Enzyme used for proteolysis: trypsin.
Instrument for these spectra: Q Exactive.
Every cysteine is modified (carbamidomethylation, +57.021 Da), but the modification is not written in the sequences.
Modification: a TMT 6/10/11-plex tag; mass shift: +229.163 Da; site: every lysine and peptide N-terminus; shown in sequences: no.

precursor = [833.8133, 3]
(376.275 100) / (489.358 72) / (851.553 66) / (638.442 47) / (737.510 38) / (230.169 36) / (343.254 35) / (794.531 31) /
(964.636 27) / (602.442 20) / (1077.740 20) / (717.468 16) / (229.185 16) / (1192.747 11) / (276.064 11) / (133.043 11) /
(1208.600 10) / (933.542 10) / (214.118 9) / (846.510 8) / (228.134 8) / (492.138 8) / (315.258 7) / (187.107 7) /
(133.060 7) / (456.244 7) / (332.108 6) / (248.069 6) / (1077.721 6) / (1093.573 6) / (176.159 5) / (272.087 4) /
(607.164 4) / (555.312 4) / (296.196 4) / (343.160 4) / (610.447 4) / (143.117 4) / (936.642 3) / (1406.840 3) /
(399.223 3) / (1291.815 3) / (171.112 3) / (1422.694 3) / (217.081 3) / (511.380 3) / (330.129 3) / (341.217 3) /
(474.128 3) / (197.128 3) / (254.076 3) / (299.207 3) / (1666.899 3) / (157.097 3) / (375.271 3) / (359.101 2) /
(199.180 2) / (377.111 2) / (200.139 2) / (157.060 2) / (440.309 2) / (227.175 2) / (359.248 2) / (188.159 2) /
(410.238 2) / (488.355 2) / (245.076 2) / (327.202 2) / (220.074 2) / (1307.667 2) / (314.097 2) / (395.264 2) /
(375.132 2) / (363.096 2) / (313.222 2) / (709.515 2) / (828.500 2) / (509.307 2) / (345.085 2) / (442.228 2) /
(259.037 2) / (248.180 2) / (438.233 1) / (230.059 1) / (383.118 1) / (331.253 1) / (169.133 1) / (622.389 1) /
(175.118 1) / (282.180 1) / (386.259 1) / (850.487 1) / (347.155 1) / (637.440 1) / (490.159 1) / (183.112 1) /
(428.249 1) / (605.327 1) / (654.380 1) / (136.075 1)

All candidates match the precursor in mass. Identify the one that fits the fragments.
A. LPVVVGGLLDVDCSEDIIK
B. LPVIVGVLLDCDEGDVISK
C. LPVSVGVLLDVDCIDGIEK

A - LPVVVGGLLDVDCSEDIIK. Looking at matched b and y ions, we get 21 for A, 3 for B and 3 for C.

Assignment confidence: very strong
Peak assignments:
376.28  y1
489.36  y2
851.55  b7
638.44  b4
737.51  b5
230.17  cleaved tag
343.25  b1
794.53  b6
964.64  b8
602.44  y3
717.47  y4
1192.75  b10
276.06  internal DC
133.04  immonium C(cam)
1208.60  y8
933.54  y6
214.12  internal VGG
846.51  y5
228.13  internal GGL
492.14  internal DCSE
315.26  a1
332.11  internal SED
248.07  internal CS
1077.72  b9
1093.57  y7
296.20  internal PVV
610.45  a4
143.12  internal GL-CO
936.64  a8
1406.84  b12
399.22  internal GLLD
1291.82  b11
171.11  internal GL
1422.69  y10
217.08  internal SE
511.38  a3
330.13  internal DVD
341.22  internal GGLL
197.13  internal PV
157.10  internal VG
359.10  internal CSE-H2O
199.18  internal LL-CO
377.11  internal CSE
440.31  b2
227.18  internal LL
359.25  y1-NH3
245.08  internal ED
327.20  internal VGGL
220.07  internal CS-CO
1307.67  y9
314.10  internal SED-H2O
395.26  internal PVVV
375.13  internal VDC
363.10  internal DCS
709.52  a5
828.50  y5-H2O
509.31  internal PVVVGG
345.09  internal DCS-H2O
230.06  internal CS-H2O
169.13  internal PV-CO
490.16  internal DVDC